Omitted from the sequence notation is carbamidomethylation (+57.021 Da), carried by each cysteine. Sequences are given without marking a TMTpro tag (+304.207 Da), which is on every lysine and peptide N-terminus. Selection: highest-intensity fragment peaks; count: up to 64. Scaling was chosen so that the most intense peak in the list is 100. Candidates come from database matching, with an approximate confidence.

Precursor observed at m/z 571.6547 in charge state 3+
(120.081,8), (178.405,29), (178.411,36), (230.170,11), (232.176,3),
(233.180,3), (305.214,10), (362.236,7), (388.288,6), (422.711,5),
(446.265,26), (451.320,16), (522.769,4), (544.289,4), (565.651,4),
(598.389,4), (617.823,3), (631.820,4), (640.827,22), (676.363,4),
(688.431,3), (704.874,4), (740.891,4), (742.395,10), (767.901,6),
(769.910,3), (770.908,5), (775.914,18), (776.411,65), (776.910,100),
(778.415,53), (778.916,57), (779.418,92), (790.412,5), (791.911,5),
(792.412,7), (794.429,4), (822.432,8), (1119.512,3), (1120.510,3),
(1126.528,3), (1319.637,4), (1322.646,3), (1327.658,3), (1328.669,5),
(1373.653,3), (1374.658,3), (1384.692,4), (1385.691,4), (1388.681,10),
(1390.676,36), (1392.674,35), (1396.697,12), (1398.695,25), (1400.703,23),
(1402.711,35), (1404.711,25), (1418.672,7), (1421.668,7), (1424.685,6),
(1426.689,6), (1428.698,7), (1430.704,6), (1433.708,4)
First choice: unassigned
Precursor neutral mass: 1711.942 Da

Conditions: The material is from Homo sapiens. Proteolysis: trypsin. How were the spectra acquired? On Orbitrap Fusion Lumos, using HCD.